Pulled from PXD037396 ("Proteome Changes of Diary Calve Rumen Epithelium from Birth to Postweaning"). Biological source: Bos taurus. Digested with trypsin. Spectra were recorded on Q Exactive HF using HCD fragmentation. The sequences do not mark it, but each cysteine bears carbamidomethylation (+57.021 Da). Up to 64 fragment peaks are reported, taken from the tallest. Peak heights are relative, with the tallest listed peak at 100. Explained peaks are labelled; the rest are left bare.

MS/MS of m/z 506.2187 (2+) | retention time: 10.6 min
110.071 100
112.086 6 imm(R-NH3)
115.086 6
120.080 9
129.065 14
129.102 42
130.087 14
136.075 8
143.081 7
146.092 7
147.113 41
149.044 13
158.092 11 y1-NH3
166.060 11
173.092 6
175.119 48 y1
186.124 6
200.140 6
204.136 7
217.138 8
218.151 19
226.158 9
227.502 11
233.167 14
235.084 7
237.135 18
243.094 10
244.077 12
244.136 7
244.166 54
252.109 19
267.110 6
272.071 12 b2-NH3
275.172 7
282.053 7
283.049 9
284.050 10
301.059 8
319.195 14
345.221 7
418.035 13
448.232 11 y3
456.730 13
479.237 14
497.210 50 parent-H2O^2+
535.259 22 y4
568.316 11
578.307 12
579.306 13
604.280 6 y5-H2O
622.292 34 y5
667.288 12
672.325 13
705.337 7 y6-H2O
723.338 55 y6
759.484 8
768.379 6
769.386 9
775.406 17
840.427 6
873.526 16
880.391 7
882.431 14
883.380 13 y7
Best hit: QCTSSSWR - 0.99
Modified residues: only the fixed ones
Chemical formula: C40H62N14O15S
Theoretical neutral mass: 1010.4240 Da
Mass error: -1.1 ppm
Cleavages seen: 6 of 7
Species: Bos taurus
Order taken from the database: S6-W7